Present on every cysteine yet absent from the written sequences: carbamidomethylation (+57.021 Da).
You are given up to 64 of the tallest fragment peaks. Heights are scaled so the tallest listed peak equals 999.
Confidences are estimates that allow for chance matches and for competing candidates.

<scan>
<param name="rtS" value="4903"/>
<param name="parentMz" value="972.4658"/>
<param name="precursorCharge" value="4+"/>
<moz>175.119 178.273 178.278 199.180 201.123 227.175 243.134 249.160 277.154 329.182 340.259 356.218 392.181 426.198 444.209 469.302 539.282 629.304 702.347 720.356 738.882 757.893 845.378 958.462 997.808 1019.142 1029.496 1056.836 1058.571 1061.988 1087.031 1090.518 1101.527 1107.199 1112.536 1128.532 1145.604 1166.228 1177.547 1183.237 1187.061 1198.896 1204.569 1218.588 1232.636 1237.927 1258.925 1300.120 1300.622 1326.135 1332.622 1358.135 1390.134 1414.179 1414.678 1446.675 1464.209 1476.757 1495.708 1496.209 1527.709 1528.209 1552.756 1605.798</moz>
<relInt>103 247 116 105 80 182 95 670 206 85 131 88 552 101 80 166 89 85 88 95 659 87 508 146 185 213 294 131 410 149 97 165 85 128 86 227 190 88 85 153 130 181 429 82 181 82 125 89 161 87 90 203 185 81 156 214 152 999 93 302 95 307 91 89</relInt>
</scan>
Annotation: 175.119: y1, 629.304: y4, 845.378: y6, 958.462: y7, 1029.496: y8, 1527.709: y25++, 277.154: b2, 392.181: b3, 720.356: b6, 1112.536: y9-CH4SO, 1414.678: y12-NH3, 1177.547: y20-H2O++, 1495.708: y25-CH4SO++, 702.347: b6-H2O, 249.160: a2, 329.182: internal LNT, 444.209: internal DLNT, 1496.209: y25-CH4SO++ iso1, 1528.209: y25++ iso1
Candidate: IYDLNTIYIDYQHLSM(+15.99)RENGALAM(+15.99)AISEQYYR [0.90]
Modifications: oxidation on M16 and oxidation on M24
Precursor error: -0.0 ppm
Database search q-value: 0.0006
From protein: DNA replication licensing factor MCM6 (MCM6, P53091)
Protein's organism: Saccharomyces cerevisiae
Residues whose order the peaks leave open: I1-Y2, L4-T6, Y8-M24, S27-E28, Q29-Y31

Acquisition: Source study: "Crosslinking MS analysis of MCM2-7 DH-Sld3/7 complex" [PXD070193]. Taxon: Saccharomyces cerevisiae. Experimental condition: run type: fraction series; material: purified MCM2-7 double hexamer-Sld3/Sld7 protein complex; treatment: BS3 crosslinking; dose: 5 mM BS3; extract: tryptic peptides, size exclusion enriched crosslinked peptides; fraction: SEC fraction 8. Digestion protease: trypsin. The instrument in this experiment was Orbitrap Fusion Lumos.